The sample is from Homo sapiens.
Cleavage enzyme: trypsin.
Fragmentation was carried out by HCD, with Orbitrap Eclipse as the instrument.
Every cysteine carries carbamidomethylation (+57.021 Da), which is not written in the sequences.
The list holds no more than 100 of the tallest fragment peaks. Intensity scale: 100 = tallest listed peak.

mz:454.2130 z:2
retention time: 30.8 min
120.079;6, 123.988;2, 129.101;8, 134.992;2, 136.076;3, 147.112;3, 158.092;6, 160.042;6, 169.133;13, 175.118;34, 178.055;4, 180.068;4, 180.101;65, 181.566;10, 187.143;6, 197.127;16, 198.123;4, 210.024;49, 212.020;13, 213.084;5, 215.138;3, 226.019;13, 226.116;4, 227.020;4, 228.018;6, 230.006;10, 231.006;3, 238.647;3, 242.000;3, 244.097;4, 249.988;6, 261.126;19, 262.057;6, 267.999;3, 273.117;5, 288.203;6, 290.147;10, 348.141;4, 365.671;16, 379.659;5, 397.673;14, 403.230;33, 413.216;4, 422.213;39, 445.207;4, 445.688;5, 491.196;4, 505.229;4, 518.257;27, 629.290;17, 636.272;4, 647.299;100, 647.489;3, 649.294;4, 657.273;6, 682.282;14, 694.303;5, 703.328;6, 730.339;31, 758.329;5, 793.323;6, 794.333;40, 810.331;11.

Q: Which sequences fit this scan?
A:
1. LM[Oxidation]EDLDR (confidence 99%)

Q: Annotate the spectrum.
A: {"175.118": "y1", "290.147": "y2", "403.230": "y3", "518.257": "y4", "647.299": "y5", "794.333": "y6", "397.673": "y6 2+", "261.126": "b2", "158.092": "y1-NH3", "273.117": "y2-NH3", "629.290": "y5-H2O", "730.339": "y6-CH4SO", "365.671": "y6-CH4SO 2+", "197.127": "b2-CH4SO", "422.213": "p-CH4SO 2+", "445.207": "p-H2O 2+"}

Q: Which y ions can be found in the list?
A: y1, y2, y3, y4, y5 and y6.

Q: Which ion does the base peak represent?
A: It is y5 at m/z 647.299: the last 5 residues (EDLDR), charge 1+.

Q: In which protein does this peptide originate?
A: Protein S100-A6 (S100A6, P06703), residues 56 to 62.